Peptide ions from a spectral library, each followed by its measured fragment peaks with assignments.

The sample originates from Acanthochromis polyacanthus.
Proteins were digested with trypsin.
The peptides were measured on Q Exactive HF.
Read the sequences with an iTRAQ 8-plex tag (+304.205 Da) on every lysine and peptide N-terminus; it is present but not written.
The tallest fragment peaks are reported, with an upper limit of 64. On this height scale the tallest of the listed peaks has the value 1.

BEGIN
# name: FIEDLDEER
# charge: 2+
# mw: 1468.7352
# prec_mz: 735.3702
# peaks
101.071[0.053]
102.056[0.131] imm(E)
104.053[0.064]
112.087[0.064] imm(R-17)
129.102[0.053]
136.076[0.158]
139.087[0.203]
141.093[0.074]
141.103[0.217]
143.100[0.332]
145.110[0.265]
147.108[0.318]
149.117[0.195]
157.097[0.132]
158.093[0.089] y1-17
159.104[0.066]
160.088[0.100]
161.110[0.222]
162.095[0.088]
165.118[0.127]
166.102[0.162]
175.119[0.585] y1
187.090[0.077]
191.096[0.056]
201.183[1.000]
203.184[0.200]
205.190[0.331]
213.086[0.053]
219.194[0.667]
221.194[0.117]
223.201[0.201]
257.094[0.081]
259.093[0.082]
269.147[0.063]
276.167[0.077]
290.194[0.059]
304.162[0.266] y2
305.210[0.286] intact tag
376.248[0.065]
387.272[0.063]
404.278[0.087]
418.297[0.101]
420.238[0.055]
424.286[0.074] a1
433.204[0.261] y3
451.317[0.479]
452.275[0.301]
487.333[0.066]
522.355[0.063]
548.365[0.077]
565.364[0.115] b2
661.314[0.224] y5
677.376[0.062]
737.440[0.056]
776.345[0.059] y6
809.435[0.078] b4
878.452[0.049]
905.391[0.098] y7
1018.468[0.132] y8
1037.539[0.092] b6
1067.536[0.102]
1068.556[0.058]
1164.584[0.150]
1165.543[0.416]
END
ID confidence: high

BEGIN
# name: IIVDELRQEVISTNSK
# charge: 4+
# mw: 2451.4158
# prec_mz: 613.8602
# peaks
101.071[0.087] imm(Q)
102.055[0.139] imm(E)
104.053[0.178]
110.072[0.584]
136.076[0.189]
139.087[0.240]
141.093[0.079]
141.103[0.132]
143.100[0.364]
145.110[0.307]
147.108[0.218]
149.117[0.191]
153.110[0.130]
157.097[0.083]
159.091[0.069]
160.087[0.106]
161.110[0.176]
162.095[0.091]
163.098[0.115]
165.117[0.100]
166.102[0.088]
171.075[0.099]
175.119[0.259]
187.089[0.064]
189.086[0.072]
201.123[0.082]
201.183[0.858]
203.184[0.141]
205.190[0.328]
216.098[0.072]
219.194[0.691]
221.194[0.092]
223.201[0.311]
257.093[0.110]
259.093[0.080]
305.210[0.365] intact tag
323.220[0.114]
397.182[0.069]
404.279[0.092]
418.294[0.713] b1
451.316[1.000] y1
492.276[0.066]
531.380[0.327] b2
538.348[0.489] y2
550.381[0.081]
604.359[0.126]
635.368[0.136] y3-17
651.418[0.067]
652.391[0.224] y3
684.898[0.175]
693.243[0.068]
700.905[0.410] b9(2+)
717.448[0.104]
736.424[0.078]
737.416[0.062]
745.468[0.079] b4
750.433[0.376] b10(2+)
804.445[0.061]
823.443[0.109] y5-17
840.472[0.085] y5
860.463[0.089]
874.506[0.062] b5
935.367[0.091]
989.508[0.098]
END
ID confidence: high

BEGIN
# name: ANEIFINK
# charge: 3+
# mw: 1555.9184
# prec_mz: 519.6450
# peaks
102.055[0.220] imm(E)
103.054[0.031]
112.087[0.022]
129.102[0.022]
136.076[0.104]
139.086[0.151]
141.092[0.062]
141.102[0.070]
143.100[0.252]
145.110[0.231]
147.108[0.186]
149.044[0.022]
149.116[0.167]
153.109[0.021]
157.097[0.069]
159.092[0.110]
159.104[0.030]
160.088[0.028]
161.111[0.107]
162.095[0.022]
163.098[0.063]
165.117[0.033]
166.101[0.032]
167.055[0.115]
175.119[0.038]
188.110[0.025]
201.183[0.505]
203.183[0.121]
205.190[0.235]
219.193[0.409]
221.194[0.083]
223.200[0.148]
233.164[0.202] int IF-28
244.092[0.068] int NE
261.159[0.027] int IF
299.061[0.209]
305.210[0.246] intact tag
323.220[0.025]
326.132[0.022]
330.147[0.068]
344.976[0.028]
376.245[0.306] b1
388.241[0.024]
404.277[0.105]
406.258[0.025]
418.295[0.091]
420.236[0.218]
451.315[0.511] y1
461.297[0.024]
490.288[0.302] b2
548.333[0.083] y2-17
565.358[0.456] y2
576.328[0.023]
591.337[0.143] y7(2+)
618.331[0.069]
619.332[1.000] b3
632.393[0.023]
678.440[0.151] y3
704.422[0.074] a4
731.400[0.025]
732.417[0.386] b4
825.504[0.075] y4
851.486[0.028] a5
879.485[0.153] b5
END
ID confidence: high